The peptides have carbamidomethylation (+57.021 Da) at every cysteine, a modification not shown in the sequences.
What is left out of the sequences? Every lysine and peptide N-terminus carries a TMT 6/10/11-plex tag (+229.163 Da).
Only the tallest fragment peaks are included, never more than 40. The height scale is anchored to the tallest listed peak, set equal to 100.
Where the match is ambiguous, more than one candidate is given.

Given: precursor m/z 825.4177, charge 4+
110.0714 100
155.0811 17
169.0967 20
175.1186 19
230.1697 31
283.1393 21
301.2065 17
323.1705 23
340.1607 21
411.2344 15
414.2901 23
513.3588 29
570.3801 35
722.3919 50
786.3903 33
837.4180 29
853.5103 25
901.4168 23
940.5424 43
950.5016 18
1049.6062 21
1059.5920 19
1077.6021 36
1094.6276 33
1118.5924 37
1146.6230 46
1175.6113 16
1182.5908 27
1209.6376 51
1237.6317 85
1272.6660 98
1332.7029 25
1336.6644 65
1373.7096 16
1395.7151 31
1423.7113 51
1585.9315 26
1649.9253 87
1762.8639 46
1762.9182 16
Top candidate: AIVGPWSHCWPANGVTPGPAIDHVEVM(ox)R
Assignment confidence: 99%
Modified residues: oxidation on M27
Chemical formula: C145[13C]4H225N40[15N]O40S2
Precursor mass error: +1.2 ppm
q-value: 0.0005
Species: Nematostella vectensis
Measured neutral mass: 3297.642 Da
Fragment matches:
110.0714 100 immonium H
155.0811 17 internal GP
169.0967 20 internal PA
175.1186 19 y1
230.1697 31 whole tag
283.1393 21 internal PAN
301.2065 17 b1
323.1705 23 internal PGPA
340.1607 21 internal PANG
411.2344 15 unassigned
414.2901 23 b2
513.3588 29 b3
570.3801 35 b4
722.3919 50 y6-CH4SO
786.3903 33 y6
837.4180 29 y7-CH4SO
853.5103 25 b6
901.4168 23 y7
940.5424 43 b7
950.5016 18 y8-CH4SO
1049.6062 21 a8
1059.5920 19 b8-H2O
1077.6021 36 b8
1094.6276 33 unassigned
1118.5924 37 y10-CH4SO
1146.6230 46 unassigned
1175.6113 16 y11-CH4SO
1182.5908 27 y10
1209.6376 51 a9
1237.6317 85 b9
1272.6660 98 y12-CH4SO
1332.7029 25 unassigned
1336.6644 65 y12
1373.7096 16 y13-CH4SO
1395.7151 31 a10
1423.7113 51 b10
1585.9315 26 unassigned
1649.9253 87 unassigned
1762.8639 46 b14
1762.9182 16 unassigned

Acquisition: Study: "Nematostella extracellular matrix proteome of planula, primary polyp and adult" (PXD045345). Origin (species): Nematostella vectensis. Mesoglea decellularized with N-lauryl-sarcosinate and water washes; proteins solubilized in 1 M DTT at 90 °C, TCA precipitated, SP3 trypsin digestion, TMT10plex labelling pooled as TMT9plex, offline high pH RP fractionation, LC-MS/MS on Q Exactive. Sample details: material: decellularized mesoglea (extracellular matrix). Protease used: trypsin. For these measurements the instrument was Q Exactive.